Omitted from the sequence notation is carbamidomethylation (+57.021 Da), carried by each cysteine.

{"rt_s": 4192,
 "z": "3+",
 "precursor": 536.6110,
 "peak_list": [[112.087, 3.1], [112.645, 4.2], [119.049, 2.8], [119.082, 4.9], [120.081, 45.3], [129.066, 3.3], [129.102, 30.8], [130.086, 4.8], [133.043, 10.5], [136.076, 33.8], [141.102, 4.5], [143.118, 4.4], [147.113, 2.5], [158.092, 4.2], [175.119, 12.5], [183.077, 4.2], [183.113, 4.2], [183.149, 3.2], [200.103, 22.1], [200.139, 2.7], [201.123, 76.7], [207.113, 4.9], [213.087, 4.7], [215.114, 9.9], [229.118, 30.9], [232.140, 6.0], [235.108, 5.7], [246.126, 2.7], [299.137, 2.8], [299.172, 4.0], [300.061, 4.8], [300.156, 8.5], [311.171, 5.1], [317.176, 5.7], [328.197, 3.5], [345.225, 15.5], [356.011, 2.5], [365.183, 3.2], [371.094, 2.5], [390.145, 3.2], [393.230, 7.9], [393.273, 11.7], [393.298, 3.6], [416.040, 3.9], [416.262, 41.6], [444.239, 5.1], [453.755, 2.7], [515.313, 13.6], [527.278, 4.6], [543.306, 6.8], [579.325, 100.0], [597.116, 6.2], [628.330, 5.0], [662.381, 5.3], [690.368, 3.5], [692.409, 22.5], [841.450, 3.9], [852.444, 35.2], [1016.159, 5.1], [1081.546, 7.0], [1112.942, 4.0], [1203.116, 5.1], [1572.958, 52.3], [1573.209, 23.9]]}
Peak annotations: y1 +R (175.119), y2 +G (232.140), y3 +L (345.225), y4 +A (416.262), y5 +Y (579.325), y6 +I (692.409), y7 +C (852.444), y9 +TQ (1081.546), b2 +DI (229.118), b3 +A (300.156), b5 +QV (527.278), b6 +T (628.330), y1-NH3 (158.092), y2-NH3 (215.114), y3-NH3 (328.197), a2 (201.123), int AQ (200.103), int YA-CO (207.113), int YA (235.108), int AQV (299.172), int TQC (390.145), imm R-NH3 (112.087), imm C(cam) (133.043), imm Y (136.076)
Likeliest peptide: DIAQVTQCIYALGR [50%]; DIAQVTQCLYALGR [50%]
These differ only by I and L, which have the same mass.

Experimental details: Biological source: Schistosoma mansoni. Sample details: material: esophageal fragment; time: adult, 45 days after mouse infection. The sample was digested using trypsin.